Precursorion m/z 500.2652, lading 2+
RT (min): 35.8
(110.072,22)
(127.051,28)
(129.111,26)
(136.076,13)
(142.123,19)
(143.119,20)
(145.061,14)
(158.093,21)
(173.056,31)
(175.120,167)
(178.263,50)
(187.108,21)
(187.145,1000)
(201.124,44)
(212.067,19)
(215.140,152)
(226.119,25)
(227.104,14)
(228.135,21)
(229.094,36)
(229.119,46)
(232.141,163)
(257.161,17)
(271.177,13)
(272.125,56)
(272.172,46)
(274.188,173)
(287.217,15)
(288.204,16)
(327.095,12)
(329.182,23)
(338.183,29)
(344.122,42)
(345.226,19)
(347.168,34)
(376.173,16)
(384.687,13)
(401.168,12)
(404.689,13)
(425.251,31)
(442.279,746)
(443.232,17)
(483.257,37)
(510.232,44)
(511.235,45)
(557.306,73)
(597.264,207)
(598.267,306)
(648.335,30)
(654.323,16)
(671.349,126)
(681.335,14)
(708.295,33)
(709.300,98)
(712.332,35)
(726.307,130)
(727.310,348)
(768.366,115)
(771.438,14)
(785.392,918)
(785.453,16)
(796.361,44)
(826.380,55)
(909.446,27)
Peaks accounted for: y(1) 175.120, y(2) 274.188, y(3) 345.226, y(4) 442.279, y(5) 557.306, y(6) 671.349, y(7) 785.392, b(2) 215.140, b(3) 329.182, y(1)-NH3 158.093, y(2)-NH3 257.161, y(4)-NH3 425.251, y(6)-NH3 654.323, y(7)-NH3 768.366, y(7)-NH3(2+) 384.687, a(2) 187.145, int(IN) 228.135, int(NN) 229.094, int(NND) 344.122
Suggested sequence: TINNDPAVR
How sure: confident, 99%
Lower-ranked matches: none in contention
PTMs: none
Molecular formula: C41H70N14O15
Monoisotopic mass: 998.5145 Da
Intensity explained: 62%

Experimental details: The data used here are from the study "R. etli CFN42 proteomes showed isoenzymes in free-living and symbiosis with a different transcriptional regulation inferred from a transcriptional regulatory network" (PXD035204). Taxonomy: Rhizobium etli CFN 42. Sample conditions: strain: CFN42; material: free-living cells; setting: free-living culture; time: 6 h growth; medium: minimal medium with ammonium chloride and succinate. Protein digestion was performed with trypsin. Tandem mass spectra were obtained on LTQ by means of HCD fragmentation.